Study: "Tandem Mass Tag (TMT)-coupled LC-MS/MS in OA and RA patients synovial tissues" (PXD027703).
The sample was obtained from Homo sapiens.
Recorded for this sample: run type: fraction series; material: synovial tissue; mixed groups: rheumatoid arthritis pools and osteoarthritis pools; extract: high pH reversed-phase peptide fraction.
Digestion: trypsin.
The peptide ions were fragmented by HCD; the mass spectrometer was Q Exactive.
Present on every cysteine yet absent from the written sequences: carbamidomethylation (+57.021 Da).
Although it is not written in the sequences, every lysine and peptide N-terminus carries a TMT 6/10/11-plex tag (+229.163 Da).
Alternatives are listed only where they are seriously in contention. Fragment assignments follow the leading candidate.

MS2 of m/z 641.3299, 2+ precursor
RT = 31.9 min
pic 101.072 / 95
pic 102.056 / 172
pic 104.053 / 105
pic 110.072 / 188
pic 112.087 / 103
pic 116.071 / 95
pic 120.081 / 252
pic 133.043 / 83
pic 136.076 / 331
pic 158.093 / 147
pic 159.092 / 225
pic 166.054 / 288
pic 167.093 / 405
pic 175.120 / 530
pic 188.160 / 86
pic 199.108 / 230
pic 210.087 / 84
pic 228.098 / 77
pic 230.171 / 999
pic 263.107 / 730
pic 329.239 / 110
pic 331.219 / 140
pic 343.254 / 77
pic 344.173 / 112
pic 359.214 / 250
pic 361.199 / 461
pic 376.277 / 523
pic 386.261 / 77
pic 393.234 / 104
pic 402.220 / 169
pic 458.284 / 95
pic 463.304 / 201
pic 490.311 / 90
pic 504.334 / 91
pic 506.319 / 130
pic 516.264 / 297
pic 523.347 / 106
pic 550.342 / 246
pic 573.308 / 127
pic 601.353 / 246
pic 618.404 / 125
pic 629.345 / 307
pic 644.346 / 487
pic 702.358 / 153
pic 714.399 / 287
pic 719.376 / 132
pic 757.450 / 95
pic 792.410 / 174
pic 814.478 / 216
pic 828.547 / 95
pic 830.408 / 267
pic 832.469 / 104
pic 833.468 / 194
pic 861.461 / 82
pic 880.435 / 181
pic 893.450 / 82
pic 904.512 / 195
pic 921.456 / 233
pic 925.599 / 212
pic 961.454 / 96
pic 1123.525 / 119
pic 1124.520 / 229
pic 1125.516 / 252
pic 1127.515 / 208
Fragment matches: 230.171: intact tag, 175.120: y1, 361.199: y2, 136.076: Imm-Y, 629.345: b4, 516.264: b3, 601.353: a4, 921.456: b6, 159.092: Imm-W, 880.435: y6, 792.410: b5, 102.056: Imm-E, 402.220: b2, 158.093: y1-NH3, 344.173: y2-NH3, 112.087: Imm-R-NH3
Proposed peptides:
1. GDNIYEWR [99%]
Modifications: only the fixed ones
Calculated mass: 1280.6352 Da
Precursor mass error: +7.8 ppm
Share of listed intensity explained: 35%
Bond coverage: 6 of 7
Precursor neutral mass: 1280.645 Da
Order not shown by the fragments: G1-D2